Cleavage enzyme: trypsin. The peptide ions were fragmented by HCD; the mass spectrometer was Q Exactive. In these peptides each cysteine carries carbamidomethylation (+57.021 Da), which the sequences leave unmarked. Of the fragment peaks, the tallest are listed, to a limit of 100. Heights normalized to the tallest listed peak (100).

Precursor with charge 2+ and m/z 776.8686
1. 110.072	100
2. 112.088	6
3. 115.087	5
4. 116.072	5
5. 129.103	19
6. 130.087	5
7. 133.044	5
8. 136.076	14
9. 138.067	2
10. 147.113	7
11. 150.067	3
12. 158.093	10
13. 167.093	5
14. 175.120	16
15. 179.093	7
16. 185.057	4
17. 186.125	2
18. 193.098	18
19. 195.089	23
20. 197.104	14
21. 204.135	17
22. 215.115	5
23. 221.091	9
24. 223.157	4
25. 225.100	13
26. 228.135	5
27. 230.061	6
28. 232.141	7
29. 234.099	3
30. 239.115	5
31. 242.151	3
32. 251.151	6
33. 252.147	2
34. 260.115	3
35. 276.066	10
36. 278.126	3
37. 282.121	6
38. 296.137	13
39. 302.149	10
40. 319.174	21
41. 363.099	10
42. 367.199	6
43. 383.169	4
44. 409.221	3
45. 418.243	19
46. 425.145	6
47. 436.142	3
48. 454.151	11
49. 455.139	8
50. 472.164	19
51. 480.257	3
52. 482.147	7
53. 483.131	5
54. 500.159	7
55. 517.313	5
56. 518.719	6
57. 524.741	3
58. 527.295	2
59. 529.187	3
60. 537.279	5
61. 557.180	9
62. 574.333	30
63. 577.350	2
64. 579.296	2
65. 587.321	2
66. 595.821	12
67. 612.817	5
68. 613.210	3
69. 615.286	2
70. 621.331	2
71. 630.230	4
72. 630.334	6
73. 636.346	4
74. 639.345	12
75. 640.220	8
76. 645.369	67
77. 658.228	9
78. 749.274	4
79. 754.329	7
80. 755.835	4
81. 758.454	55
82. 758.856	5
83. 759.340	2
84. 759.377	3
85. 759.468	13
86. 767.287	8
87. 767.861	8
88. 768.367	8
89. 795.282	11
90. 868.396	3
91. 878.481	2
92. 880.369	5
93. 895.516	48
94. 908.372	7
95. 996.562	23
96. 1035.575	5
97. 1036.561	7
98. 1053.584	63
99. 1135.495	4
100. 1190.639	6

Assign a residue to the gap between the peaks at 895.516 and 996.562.
Spacing 101.046 -> threonine (T), residue mass 101.048.

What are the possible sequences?
1. CDSHGTHLAGVVSGR [near certain]

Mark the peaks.
mz,ion
110.07,immonium H
112.09,immonium R-NH3
133.04,a_1
158.09,y_1-NH3
167.09,internal HG-CO
175.12,y_1
195.09,internal HG
197.10,internal SH-CO
215.12,y_2-NH3
223.16,internal HL-CO
225.10,internal SH
228.14,internal AGV
232.14,y_2
239.12,internal TH
242.15,internal LAG
251.15,internal HL
276.07,b_2
278.13,internal HGT-H2O
282.12,internal SHG
296.14,internal HGT
302.15,y_3-NH3
319.17,y_3
363.10,b_3
383.17,internal SHGT
409.22,internal GTHL
418.24,y_4
472.16,a_4
482.15,b_4-H2O
500.16,b_4
517.31,y_5
518.72,b_10(2+)
527.30,y_11(2+)
529.19,a_5
557.18,b_5
574.33,y_6
595.82,y_12(2+)
630.23,a_6
630.33,y_13-H2O(2+)
639.35,y_13(2+)
640.22,b_6-H2O
645.37,y_7
658.23,b_6
758.45,y_8
767.29,a_7
767.86,precursor-H2O(2+)
768.37,precursor-H2O(2+)+i
795.28,b_7
878.48,y_9-NH3
895.52,y_9
908.37,b_8
996.56,y_10
1035.58,y_11-H2O
1036.56,y_11-NH3
1053.58,y_11
1135.50,b_11
1190.64,y_12

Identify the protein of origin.
Proprotein convertase subtilisin/kexin type 9 (PCSK9, Q8NBP7), residues 223 to 237.